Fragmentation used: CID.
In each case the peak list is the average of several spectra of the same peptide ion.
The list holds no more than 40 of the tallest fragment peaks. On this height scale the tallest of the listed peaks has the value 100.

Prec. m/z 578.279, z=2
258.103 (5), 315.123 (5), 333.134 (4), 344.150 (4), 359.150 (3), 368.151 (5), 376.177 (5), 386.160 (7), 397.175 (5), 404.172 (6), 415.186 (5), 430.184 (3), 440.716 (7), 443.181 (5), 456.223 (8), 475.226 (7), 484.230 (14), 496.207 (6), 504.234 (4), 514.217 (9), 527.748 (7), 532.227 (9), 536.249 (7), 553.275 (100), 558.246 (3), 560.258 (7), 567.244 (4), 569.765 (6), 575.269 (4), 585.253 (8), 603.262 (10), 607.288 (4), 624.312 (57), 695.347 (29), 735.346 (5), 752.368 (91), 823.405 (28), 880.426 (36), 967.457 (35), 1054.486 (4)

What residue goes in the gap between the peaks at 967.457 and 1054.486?
Measured gap 87.029 versus residue mass 87.032: a match to serine (S).

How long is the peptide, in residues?
It contains 13 residues.

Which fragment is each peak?
258.103: b3-H2O, 315.123: b4-H2O, 333.134: b4, 376.177: a5, 386.160: b5-H2O, 404.172: b5, 440.716: y10^2+, 443.181: b6-H2O, 456.223: y4, 475.226: y11-H2O^2+, 484.230: y11^2+, 504.234: a7, 514.217: b7-H2O, 527.748: y12^2+, 532.227: b7, 536.249: y5-NH3, 553.275: y5, 575.269: a8, 585.253: b8-H2O, 603.262: b8, 607.288: y6-NH3, 624.312: y6, 695.347: y7, 735.346: y8-NH3, 752.368: y8, 823.405: y9, 880.426: y10, 967.457: y11, 1054.486: y12

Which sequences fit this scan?
  TSSGAGAAPGSHR (99%)

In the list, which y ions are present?
y4, y5, y6, y7, y8, y9, y10, y11 and y12.

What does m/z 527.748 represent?
The signal at m/z 527.748 corresponds to y12^2+, namely the last 12 residues (SSGAGAAPGSHR), charge 2+.